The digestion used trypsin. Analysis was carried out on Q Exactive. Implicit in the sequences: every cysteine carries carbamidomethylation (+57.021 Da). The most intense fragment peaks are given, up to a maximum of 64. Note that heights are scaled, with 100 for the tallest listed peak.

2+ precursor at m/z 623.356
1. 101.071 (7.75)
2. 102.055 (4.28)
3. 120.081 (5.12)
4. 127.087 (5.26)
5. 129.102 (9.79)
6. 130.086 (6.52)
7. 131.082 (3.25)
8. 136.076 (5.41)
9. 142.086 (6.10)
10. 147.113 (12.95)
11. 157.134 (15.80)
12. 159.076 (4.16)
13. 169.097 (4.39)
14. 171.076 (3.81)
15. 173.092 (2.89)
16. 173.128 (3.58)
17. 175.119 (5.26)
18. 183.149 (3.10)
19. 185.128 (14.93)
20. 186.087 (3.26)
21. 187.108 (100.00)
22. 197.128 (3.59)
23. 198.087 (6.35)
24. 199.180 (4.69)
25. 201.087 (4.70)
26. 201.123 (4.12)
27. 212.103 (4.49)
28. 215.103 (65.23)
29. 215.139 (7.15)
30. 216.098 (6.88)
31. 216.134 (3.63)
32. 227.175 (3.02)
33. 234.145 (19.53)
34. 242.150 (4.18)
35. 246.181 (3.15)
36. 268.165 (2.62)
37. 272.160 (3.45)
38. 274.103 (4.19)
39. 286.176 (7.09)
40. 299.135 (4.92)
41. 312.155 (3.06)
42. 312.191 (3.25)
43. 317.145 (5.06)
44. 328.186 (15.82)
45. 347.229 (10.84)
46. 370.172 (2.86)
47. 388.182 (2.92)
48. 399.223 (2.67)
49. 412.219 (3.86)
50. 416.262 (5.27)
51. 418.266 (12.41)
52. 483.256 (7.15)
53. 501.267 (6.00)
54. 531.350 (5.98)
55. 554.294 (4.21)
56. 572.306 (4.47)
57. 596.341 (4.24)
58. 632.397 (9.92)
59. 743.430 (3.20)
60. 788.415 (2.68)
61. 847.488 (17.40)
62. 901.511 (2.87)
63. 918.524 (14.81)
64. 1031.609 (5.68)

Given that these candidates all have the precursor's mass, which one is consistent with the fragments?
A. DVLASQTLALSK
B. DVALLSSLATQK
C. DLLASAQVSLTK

Answer: A
Count of matched b and y ions: 12 for A, 5 for B and 1 for C.

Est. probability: 0.99
Annotated peaks: 187.11 -> a2, 215.10 -> b2, 234.15 -> y2, 847.49 -> y8, 328.19 -> b3, 157.13 -> internal LA-CO, 185.13 -> internal LA, 918.52 -> y9, 147.11 -> y1, 418.27 -> y4, 347.23 -> y3, 632.40 -> y6, 129.10 -> y1-H2O, 101.07 -> immonium Q, 215.14 -> internal TL, 286.18 -> internal TLA, 216.10 -> internal SQ, 130.09 -> y1-NH3, 198.09 -> internal SQ-H2O, 531.35 -> y5, 1031.61 -> y10, 317.15 -> internal SQT, 299.14 -> internal SQT-H2O, 159.08 -> internal AS, 201.12 -> internal LS, 216.13 -> y2-H2O, 197.13 -> internal TL-H2O, 173.13 -> internal LS-CO, 272.16 -> internal LAS, 131.08 -> internal AS-CO, 743.43 -> y7-NH3, 388.18 -> internal ASQT, 399.22 -> b4, 268.17 -> internal TLA-H2O